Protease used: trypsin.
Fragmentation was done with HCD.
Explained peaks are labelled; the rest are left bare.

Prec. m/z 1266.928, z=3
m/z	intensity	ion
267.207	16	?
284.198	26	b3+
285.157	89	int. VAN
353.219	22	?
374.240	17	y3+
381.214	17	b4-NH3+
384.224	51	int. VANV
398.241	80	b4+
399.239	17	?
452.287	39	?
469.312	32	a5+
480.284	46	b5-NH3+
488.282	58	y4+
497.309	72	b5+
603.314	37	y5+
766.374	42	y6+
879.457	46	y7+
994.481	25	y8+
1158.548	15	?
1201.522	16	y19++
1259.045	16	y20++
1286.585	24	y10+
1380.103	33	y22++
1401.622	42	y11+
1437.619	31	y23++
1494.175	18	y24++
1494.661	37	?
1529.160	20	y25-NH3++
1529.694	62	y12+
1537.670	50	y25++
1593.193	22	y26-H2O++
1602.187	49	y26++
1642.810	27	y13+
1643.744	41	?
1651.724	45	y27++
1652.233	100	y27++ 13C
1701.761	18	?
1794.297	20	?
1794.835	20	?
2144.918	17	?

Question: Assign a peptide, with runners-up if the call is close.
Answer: LVANVVESLDLEDEEEENEIKDEYDLYDNNLK [almost certain, 99%]

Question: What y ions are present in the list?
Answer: y3, y4, y5, y6, y7, y8, y10, y11, y12, y13, y19, y20, y22, y23, y24, y25, y26 and y27.

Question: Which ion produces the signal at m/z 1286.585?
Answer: Identity of m/z 1286.585: y10+ - the last 10 residues (EYDLYDNNLK), charge 1+.